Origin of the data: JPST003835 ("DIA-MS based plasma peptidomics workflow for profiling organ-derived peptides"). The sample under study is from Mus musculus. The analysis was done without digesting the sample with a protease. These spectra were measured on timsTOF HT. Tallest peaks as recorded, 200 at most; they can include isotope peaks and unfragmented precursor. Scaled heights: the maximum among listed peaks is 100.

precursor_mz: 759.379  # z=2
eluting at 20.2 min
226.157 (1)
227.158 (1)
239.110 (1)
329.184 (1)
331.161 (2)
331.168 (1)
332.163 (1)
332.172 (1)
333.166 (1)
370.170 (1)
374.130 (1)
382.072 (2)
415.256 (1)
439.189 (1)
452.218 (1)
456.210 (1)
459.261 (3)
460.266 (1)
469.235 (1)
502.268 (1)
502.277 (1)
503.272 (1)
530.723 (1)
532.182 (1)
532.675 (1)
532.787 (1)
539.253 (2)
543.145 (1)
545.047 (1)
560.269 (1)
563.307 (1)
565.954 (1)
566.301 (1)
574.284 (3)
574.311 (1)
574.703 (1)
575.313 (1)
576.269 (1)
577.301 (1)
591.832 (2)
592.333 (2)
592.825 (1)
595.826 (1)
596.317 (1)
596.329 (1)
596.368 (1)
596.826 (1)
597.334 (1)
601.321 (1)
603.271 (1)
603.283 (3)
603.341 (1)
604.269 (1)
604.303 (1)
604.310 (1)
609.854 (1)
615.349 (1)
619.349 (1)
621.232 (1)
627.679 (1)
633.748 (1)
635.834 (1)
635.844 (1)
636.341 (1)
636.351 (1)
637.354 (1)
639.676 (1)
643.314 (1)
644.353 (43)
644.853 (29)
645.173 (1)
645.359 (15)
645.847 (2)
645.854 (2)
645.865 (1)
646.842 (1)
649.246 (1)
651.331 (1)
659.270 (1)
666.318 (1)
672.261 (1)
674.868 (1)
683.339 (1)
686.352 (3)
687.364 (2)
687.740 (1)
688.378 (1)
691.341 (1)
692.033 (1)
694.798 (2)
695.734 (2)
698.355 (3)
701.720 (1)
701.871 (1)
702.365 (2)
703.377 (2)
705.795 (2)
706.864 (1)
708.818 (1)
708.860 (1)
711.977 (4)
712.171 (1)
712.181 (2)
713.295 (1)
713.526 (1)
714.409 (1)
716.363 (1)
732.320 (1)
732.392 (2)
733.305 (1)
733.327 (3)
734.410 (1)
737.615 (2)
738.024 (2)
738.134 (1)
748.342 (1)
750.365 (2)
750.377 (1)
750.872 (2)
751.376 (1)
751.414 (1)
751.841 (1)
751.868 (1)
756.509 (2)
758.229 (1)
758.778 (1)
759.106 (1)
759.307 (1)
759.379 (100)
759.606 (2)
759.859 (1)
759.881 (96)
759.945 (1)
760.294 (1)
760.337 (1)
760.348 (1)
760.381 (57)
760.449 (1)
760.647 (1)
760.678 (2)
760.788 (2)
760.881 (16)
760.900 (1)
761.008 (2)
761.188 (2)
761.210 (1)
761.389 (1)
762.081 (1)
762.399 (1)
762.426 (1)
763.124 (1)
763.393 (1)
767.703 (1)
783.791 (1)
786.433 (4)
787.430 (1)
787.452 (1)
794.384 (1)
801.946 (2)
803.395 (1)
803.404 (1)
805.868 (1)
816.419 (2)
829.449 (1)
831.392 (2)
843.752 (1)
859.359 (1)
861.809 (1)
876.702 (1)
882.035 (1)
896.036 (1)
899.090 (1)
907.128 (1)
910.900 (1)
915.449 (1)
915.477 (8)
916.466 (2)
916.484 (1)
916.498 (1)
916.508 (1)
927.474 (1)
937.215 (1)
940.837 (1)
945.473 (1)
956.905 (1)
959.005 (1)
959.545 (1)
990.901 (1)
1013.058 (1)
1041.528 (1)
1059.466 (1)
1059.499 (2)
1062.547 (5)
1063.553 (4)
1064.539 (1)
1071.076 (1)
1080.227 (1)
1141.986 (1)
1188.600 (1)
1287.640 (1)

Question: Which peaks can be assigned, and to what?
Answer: 331.16 (y_3+ +PQS), 459.26 (y_4+ +K), 574.28 (y_5+ +D), 687.36 (y_6+ +I), 786.43 (y_7+ +V), 915.48 (y_8+ +E), 1062.55 (y_9+ +F), 595.83 (y_10++ +K), 644.35 (y_11++ +P), 701.87 (y_12++ +D), 456.21 (b_4+), 603.28 (b_5+ +F), 732.32 (b_6+ +E), 831.39 (b_7+ +V), 1059.50 (b_9+ +ID), 706.86 (b_12++ +KPQ), 635.83 (y_11-NH3++), 439.19 (b_4-NH3+), 698.36 (b_12-NH3++), 803.40 (a_7+), 750.37 (precursor-H2O++), 750.87 (precursor-NH3++), 759.38 (precursor++), 226.16 (int PK), 502.27 (int PKFE), 332.16 (y_3+ iso1), 460.27 (y_4+ iso1), 636.34 (y_11-NH3++ iso1), 644.85 (y_11++ iso1), 645.36 (y_11++ iso2), 645.87 (y_11++ iso3), 751.38 (precursor-NH3++ iso1), 759.88 (precursor++ iso1), 787.43 (y_7+ iso1), 916.48 (y_8+ iso1), 1063.55 (y_9+ iso1)

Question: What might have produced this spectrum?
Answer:
* DDPKFEVIDKPQS, 0.99

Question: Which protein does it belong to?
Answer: ATP synthase peripheral stalk subunit F6, mitochondrial (Atp5pf, P97450), residues 96 to 108.

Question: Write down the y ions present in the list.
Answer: y3, y4, y5, y6, y7, y8, y9, y10, y11 and y12.